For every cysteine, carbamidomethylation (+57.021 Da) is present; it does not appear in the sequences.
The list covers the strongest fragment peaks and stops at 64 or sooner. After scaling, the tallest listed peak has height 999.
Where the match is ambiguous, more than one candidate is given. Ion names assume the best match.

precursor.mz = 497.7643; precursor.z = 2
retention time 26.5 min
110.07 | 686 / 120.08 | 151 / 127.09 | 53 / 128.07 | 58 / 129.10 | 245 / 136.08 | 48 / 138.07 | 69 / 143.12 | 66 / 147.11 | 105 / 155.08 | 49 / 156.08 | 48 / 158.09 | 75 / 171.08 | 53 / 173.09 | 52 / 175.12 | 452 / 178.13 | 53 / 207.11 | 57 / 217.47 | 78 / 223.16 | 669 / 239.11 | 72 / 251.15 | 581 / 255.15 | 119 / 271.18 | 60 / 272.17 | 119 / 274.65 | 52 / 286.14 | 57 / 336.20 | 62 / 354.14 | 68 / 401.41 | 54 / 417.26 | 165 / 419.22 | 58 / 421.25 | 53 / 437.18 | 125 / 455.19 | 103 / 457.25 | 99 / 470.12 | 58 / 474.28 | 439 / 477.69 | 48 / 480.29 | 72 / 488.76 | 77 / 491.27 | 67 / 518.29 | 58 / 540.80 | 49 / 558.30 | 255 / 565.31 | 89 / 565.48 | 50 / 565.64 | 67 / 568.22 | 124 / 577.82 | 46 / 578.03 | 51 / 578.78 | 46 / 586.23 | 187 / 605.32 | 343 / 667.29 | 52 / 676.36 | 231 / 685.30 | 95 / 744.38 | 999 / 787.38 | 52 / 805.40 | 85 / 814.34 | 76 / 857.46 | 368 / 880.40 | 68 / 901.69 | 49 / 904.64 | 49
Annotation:
110.07	Imm-H
155.08	int. TA-H2O
158.09	y1-NH3
173.09	int. TA
175.12	y1
223.16	a2
251.15	b2
255.15	y2-NH3
272.17	y2
419.22	b3-H2O
457.25	y4
488.76	prec-H2O++
558.30	y5
744.38	y6
857.46	y7
Proposed sequence: HLWTANPR, probability 99%
Monoisotopic mass: 993.5144 Da | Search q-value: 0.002 | Source protein: DNA 3'-5' helicase (A0A0F7SVX4) | Position in protein: 308-315 | Measured neutral mass: 993.514 Da

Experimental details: Species of origin: Phaffia rhodozyma. Experimental condition: strain: CBS 6938; material: cells; time: 12 h culture; extract: K-ε-GG ubiquitin remnant peptide enrichment. Proteolytic enzyme: trypsin. Acquisition details: instrument Q Exactive HF-X, fragmentation HCD.